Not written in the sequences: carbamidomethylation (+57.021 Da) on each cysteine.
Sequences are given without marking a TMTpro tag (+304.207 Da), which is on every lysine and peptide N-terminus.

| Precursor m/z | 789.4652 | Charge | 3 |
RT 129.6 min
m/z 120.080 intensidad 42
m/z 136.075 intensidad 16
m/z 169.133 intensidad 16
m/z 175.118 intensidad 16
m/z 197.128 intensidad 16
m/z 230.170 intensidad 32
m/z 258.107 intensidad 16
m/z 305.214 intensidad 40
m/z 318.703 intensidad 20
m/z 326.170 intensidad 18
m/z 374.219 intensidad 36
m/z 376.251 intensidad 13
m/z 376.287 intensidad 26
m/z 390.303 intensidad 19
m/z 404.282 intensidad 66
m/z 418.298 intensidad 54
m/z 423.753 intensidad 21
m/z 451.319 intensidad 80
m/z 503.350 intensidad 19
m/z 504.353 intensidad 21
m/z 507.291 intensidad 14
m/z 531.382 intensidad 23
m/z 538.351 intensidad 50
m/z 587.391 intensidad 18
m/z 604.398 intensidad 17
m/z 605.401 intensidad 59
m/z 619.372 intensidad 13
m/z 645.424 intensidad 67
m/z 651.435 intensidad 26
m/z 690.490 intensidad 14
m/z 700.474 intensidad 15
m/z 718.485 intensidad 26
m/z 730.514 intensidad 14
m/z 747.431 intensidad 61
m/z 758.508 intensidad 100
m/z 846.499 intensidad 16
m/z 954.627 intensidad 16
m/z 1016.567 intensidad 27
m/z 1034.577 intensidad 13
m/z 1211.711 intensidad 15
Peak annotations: 120.080 = imm F, 305.214 = cleaved tag, 326.170 = internal-PVE, 390.303 = a1, 418.298 = b1, 451.319 = y1, 531.382 = b2, 538.351 = y2, 645.424 = b3, 651.435 = y3, 730.514 = a4, 758.508 = b4, 954.627 = b6
ID: IINLPVEEFNELLSK
Match confidence: 0.99
Runners-up: none in contention
Theoretical neutral mass: 2365.3754 Da | Mass error: -0.7 ppm | Explained intensity: 46% | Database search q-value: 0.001 | Observed mass: 2365.374 Da | Residues the ladder does not order: P5-V6, E7-L12

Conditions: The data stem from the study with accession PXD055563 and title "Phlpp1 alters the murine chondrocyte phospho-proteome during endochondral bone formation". The sample comes from Mus musculus. Proteins were subjected to digestion with trypsin. Mass spectrometer used: Orbitrap Fusion Lumos.